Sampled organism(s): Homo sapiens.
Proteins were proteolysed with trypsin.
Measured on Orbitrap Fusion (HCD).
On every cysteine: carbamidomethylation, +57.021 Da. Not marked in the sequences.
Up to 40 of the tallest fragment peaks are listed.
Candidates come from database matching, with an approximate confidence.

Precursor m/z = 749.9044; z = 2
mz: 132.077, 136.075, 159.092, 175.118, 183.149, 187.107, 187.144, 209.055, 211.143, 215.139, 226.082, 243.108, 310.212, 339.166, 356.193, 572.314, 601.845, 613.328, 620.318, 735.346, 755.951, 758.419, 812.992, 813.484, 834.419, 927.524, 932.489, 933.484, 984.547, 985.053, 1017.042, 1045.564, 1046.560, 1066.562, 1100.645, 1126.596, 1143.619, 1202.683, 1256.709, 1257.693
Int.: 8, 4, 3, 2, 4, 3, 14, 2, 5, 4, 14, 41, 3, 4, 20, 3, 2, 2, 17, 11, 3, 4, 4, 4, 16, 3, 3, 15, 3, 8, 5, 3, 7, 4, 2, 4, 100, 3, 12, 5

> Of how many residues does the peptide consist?
A total of 13 residues.

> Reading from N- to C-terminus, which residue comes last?
Residue: arginine (R).

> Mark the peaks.
y1: 175.118
internal LP-28: 183.149
internal LP: 211.143
b2-17: 226.082
b2: 243.108
internal PLV: 310.212
b3-17: 339.166
b3: 356.193
y10^2: 572.314
y5: 620.318
y6: 735.346
y7: 834.419
y8: 933.484
y9: 1046.560
y10-17: 1126.596
y10: 1143.619
y11: 1256.709

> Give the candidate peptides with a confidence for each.
* NQLPLVVDAICTR | firm

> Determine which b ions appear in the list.
b2 and b3.

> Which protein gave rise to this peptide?
Rabankyrin-5 (ANKFY1, Q9P2R3), residues 665 to 677.

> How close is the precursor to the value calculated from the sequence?
Compared with the calculated m/z (749.9060), the error amounts to -2.1 ppm.